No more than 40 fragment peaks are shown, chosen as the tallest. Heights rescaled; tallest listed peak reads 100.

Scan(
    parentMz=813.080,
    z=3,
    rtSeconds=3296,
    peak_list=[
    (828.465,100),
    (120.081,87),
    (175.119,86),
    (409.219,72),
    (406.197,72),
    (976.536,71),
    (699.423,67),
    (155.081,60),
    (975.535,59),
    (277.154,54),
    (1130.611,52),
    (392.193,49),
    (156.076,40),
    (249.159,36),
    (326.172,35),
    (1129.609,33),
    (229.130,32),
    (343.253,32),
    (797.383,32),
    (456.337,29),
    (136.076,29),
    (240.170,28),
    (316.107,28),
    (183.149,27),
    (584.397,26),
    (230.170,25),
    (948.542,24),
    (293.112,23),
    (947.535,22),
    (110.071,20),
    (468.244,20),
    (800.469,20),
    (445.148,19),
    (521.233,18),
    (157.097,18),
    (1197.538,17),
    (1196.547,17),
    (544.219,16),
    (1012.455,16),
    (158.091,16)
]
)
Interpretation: [+229.1629]-LLQDEFPGIPSPLDAAVEC[+57.0215]H (near certain)
Modified residues: a TMT 6/10/11-plex tag on the N-terminus and carbamidomethylation on C19; Chemical formula: C106[13C]4H170N25[15N]O34S; Theoretical neutral mass: 2436.2198 Da; Matched intensity: 51%; Backbone bonds with an ion: 11 of 19; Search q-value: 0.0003; Source protein: Hemopexin (HPX, P02790); Precursor neutral mass: 2436.218 Da; Order not fixed by the main ion series: P7-G8, I9-A16
Annotated peaks: [(110.071, "immonium H"), (120.081, "immonium F"), (156.076, "y1"), (230.170, "cleaved tag"), (316.107, "y2"), (326.172, "internal-PLD"), (343.253, "b1"), (445.148, "y3"), (456.337, "b2"), (468.244, "internal-PLDAA"), (544.219, "y4"), (584.397, "b3"), (699.423, "b4"), (800.469, "a5"), (828.465, "b5"), (947.535, "a6"), (948.542, "a6+i"), (975.535, "b6"), (976.536, "b6+i"), (1129.609, "b8")]

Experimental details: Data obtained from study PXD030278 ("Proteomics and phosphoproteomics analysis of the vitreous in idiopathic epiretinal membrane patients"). Sampled organism(s): Homo sapiens. Experimental condition: material: vitreous humor. Digestion protease: trypsin. Tandem mass spectra were obtained on Orbitrap Exploris 480 by means of HCD fragmentation.